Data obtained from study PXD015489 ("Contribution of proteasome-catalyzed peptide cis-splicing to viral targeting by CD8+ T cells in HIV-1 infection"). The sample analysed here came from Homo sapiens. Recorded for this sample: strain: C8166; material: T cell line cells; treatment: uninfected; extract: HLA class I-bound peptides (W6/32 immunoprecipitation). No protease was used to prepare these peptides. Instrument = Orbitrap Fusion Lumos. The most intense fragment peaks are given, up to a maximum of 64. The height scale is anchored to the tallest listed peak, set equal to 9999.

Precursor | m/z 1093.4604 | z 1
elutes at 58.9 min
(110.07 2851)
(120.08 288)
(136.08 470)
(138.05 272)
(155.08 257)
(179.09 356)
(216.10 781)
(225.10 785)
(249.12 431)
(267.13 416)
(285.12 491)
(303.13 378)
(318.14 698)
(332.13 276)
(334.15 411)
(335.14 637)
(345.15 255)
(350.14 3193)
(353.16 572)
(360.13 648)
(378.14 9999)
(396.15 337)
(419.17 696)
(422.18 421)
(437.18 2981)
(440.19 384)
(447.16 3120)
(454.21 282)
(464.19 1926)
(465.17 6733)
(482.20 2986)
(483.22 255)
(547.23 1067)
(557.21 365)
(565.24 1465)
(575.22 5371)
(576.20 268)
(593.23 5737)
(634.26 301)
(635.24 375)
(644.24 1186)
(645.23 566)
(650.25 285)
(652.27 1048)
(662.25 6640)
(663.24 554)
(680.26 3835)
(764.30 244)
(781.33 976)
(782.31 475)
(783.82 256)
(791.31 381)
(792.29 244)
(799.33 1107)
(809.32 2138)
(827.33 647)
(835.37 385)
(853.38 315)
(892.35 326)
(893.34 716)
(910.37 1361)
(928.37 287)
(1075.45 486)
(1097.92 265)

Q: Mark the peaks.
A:
267.13,y2 +TF
853.38,y7
378.14,b3 +(-17.03)-QEH
465.17,b4 +S
593.23,b5 +Q
680.26,b6 +S
827.33,b7 +F
928.37,b8 +T
249.12,y2-H2O
483.22,y4-H2O
835.37,y7-H2O
447.16,b4-H2O
575.22,b5-H2O
576.20,b5-NH3
662.25,b6-H2O
663.24,b6-NH3
809.32,b7-H2O
910.37,b8-H2O
350.14,a3
437.18,a4
565.24,a5
652.27,a6
799.33,a7
1075.45,precursor-H2O
216.10,int SQ
225.10,int HS
285.12,int SQS-H2O
303.13,int SQS
335.14,int HSQ-H2O
353.16,int HSQ
440.19,int HSQS
482.20,int EHSQ
110.07,imm H
120.08,imm F

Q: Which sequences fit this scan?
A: (-17.03)-QEHSQSFTF (near certain, 99%)

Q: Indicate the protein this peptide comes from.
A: Chaperone Ric-8A (RIC8A, Q9NPQ8), residues 27 to 35.

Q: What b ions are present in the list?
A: b3, b4, b5, b6, b7 and b8.

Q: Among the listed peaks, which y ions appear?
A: y2 and y7.